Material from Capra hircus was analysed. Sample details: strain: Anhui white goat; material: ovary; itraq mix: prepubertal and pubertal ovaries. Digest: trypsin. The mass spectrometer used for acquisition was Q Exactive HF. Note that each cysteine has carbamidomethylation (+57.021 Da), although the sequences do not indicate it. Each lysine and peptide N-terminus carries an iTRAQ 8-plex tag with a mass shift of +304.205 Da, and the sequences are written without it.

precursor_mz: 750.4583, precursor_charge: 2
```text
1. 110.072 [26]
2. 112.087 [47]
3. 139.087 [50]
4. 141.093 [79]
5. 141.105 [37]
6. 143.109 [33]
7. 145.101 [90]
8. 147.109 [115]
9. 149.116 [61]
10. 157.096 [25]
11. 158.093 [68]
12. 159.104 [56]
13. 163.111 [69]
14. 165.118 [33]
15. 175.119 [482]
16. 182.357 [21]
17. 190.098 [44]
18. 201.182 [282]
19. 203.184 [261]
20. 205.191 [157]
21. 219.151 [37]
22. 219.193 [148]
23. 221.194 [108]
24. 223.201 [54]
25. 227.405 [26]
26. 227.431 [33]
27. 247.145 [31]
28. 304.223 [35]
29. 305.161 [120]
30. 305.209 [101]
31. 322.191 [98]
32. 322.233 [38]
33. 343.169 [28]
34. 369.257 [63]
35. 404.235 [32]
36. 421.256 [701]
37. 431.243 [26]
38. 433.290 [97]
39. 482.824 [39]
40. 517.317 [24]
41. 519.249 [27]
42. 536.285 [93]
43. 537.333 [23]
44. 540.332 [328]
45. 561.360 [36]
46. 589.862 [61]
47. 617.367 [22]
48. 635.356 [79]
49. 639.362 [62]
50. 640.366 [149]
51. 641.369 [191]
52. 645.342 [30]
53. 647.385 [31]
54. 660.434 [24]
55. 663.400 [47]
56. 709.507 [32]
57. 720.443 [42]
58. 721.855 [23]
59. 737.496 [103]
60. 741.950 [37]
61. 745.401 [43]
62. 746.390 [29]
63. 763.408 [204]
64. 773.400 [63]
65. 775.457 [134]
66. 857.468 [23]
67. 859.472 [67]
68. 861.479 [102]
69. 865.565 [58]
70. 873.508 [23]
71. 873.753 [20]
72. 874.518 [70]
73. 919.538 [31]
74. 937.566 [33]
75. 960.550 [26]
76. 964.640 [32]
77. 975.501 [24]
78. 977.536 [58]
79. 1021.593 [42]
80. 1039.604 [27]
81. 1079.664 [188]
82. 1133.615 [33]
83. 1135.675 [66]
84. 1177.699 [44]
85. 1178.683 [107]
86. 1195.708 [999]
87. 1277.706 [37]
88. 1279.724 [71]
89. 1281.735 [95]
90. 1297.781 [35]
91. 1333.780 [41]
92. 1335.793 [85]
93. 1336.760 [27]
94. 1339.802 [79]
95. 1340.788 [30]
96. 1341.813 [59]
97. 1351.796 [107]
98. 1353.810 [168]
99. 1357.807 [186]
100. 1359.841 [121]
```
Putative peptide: KQVDVFR (0.98)
Precursor mass error: -4.0 ppm
Bond coverage: 6 of 6
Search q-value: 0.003
Protein's organism: Capra hircus
Residues whose order the peaks leave open: none
Annotated peaks: 421.26 y3, 175.12 y1, 540.33 b4^2+, 763.41 y6, 1079.66 b4, 305.16 y2-17, 322.19 y2, 536.29 y4, 635.36 y5, 158.09 y1-17, 589.86 b5^2+, 865.57 b2, 663.40 b6^2+, 112.09 immonium R-17, 745.40 y6-18, 741.95 prec-17^2+, 404.24 y3-17, 964.64 b3, 709.51 a1, 746.39 y6-17, 519.25 y4-17